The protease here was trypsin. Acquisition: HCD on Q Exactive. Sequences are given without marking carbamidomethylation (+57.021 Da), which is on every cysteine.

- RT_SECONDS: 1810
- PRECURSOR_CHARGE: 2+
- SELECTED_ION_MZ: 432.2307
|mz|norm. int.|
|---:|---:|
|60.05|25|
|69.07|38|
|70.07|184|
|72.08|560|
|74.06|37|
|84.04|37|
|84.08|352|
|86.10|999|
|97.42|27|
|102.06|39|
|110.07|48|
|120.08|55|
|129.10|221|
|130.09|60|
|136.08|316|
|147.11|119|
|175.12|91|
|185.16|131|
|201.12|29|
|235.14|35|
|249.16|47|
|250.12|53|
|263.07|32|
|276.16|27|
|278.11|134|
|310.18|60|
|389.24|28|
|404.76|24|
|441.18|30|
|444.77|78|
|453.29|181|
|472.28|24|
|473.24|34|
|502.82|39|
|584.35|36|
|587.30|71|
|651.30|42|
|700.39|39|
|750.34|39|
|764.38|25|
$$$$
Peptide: VLDM[Oxidation]LEK
Confidence in the match: firm, 99%
Molecular formula: C37H66N8O13S
Monoisotopic mass: 862.4470 Da
Explained peaks:
147.11: y1
276.16: y2
389.24: y3
651.30: y5
764.38: y6
129.10: y1-H2O
130.09: y1-NH3
472.28: y4-CH4SO
587.30: y5-CH4SO
700.39: y6-CH4SO
310.18: b3-H2O
185.16: a2
263.07: internal-DM[Oxidation]
72.08: imm. V
84.04: imm. E-H2O
84.08: imm. K-NH3
86.10: imm. L/I
102.06: imm. E